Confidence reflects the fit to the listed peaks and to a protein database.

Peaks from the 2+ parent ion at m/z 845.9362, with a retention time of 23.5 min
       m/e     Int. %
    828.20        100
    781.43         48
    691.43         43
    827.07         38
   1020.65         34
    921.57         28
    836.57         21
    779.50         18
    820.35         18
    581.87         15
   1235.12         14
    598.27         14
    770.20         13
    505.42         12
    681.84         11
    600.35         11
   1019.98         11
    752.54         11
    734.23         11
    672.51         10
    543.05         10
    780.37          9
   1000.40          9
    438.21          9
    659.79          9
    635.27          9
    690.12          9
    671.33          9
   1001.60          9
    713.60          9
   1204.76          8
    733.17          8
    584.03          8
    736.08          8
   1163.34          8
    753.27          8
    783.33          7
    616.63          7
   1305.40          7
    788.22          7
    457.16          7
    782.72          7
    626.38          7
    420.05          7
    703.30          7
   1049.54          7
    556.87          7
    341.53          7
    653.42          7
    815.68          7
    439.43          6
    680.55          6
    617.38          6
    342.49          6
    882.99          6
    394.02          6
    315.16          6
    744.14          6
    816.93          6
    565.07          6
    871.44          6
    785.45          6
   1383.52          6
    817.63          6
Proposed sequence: EGAQATIVTEPGVQYK (firm, 99%)
PTMs: none
Molecular formula: C74H119N19O26
Precursor mass error: +0.3 ppm
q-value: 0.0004
Protein: Ig domain-containing protein (FXB42_07885, A0A5D0WN88)
Species: Acetobacterium wieringae
Neutral mass: 1689.858 Da
Residues the ladder does not order: G2-A5, T6-I7, P11-V13, Q14-K16
Identified fragments: y15++ = 781.43, y6 = 691.43, y9 = 1020.65, y8 = 921.57, y7 = 820.35, b8 = 770.20, b8-H2O = 752.54, b10 = 1000.40, y3 = 438.21, b7 = 671.33, b5 = 457.16, b9 = 871.44

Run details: Species listed for the study: Acetobacterium wieringae and Anaerotignum neopropionicum DSM 3847. Peptides were produced with trypsin as the protease. Instrument and fragmentation method: LTQ Orbitrap, CID. Low-resolution MS/MS; allow 0.5 m/z on fragment masses.